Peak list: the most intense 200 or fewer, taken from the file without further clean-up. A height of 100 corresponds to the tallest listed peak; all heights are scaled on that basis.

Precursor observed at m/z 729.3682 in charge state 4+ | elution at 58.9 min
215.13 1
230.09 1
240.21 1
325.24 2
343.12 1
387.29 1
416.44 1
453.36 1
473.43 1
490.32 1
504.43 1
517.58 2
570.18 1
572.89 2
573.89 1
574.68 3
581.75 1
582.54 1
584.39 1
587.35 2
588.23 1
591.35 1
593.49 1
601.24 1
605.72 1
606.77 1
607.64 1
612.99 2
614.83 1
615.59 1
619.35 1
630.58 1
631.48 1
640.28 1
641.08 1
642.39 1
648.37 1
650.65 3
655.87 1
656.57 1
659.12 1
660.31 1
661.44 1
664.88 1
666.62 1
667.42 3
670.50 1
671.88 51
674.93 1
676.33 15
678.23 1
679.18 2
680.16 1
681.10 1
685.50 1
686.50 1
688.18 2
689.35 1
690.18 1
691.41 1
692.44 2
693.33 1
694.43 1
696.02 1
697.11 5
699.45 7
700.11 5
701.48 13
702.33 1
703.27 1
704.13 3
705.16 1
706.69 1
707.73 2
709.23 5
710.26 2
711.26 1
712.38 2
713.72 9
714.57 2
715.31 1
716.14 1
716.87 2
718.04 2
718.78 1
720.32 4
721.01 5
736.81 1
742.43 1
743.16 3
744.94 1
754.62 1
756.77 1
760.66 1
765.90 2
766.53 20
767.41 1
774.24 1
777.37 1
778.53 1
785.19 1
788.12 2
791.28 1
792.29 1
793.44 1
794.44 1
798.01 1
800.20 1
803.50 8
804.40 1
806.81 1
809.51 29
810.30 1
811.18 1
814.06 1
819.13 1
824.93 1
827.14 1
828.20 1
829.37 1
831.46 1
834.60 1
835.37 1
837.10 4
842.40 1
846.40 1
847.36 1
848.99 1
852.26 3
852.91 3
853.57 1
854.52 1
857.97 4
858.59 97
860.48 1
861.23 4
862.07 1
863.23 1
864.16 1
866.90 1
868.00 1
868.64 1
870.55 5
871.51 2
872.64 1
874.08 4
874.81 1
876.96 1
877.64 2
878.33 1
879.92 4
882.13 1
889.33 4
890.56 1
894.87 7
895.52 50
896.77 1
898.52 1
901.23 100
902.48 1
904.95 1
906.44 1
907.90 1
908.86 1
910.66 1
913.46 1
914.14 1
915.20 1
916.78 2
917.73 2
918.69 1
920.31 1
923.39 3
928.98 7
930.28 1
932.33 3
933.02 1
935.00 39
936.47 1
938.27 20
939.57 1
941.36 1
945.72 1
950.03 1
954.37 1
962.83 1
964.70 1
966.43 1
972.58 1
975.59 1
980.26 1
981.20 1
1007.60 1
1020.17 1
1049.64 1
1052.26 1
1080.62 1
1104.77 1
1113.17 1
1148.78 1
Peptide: ITQFEAEFLDHVKGHQQEM(ox)LTQIR 0.99
Modified residues: oxidation on M19; Molecular formula: C128H200N36O40S; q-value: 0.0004
Peak labels: 713.72 -> b18+++ | 743.16 -> y12++ | 766.53 -> y19+++ | 803.50 -> y20-H2O+++ or y20-NH3+++ | 809.51 -> y20+++ | 858.59 -> y21+++ | 861.23 -> y14++ | 901.23 -> y22+++ | 938.27 -> a8

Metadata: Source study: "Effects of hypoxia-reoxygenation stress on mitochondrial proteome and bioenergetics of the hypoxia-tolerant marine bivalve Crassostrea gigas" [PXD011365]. Biological source: Magallana gigas. Experimental condition: material: gill mitochondria. The digestion used trypsin. Fragmented using CID. Expect fragment mass errors of up to 0.5 m/z.